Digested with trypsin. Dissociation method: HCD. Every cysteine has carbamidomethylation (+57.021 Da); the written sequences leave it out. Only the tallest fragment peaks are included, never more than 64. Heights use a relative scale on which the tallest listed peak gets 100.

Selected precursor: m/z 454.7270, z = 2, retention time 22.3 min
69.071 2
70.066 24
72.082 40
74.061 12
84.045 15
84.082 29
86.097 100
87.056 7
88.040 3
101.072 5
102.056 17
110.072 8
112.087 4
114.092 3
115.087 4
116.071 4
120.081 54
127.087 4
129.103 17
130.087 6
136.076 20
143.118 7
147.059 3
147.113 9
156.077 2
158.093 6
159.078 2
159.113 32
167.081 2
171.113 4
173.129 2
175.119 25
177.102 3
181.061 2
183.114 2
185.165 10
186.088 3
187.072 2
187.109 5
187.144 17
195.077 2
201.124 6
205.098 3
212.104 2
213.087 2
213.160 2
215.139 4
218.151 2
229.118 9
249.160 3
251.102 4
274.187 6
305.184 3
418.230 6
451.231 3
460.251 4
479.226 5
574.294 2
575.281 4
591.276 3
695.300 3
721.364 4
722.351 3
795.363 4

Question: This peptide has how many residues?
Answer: Its length is 8 residues.

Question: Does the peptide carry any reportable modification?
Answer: No, none.

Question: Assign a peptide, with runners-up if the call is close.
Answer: LGFGETER
Estimated confidence: highly likely, 95%

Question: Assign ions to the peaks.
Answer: 74.06 = T immonium; 84.05 = E-H2O immonium; 86.10 = L/I immonium; 102.06 = E immonium; 112.09 = R-NH3 immonium; 120.08 = F immonium; 143.12 = a2; 158.09 = y1-NH3; 171.11 = b2; 175.12 = y1; 591.28 = y5; 795.36 = y7

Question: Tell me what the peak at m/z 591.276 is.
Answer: The ion at m/z 591.276 is y5, corresponding to the last 5 residues (GETER), charge 1+.

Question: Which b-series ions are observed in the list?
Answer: b2.

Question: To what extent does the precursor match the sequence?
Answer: Since the calculated m/z is 454.7272, the error works out to -0.5 ppm.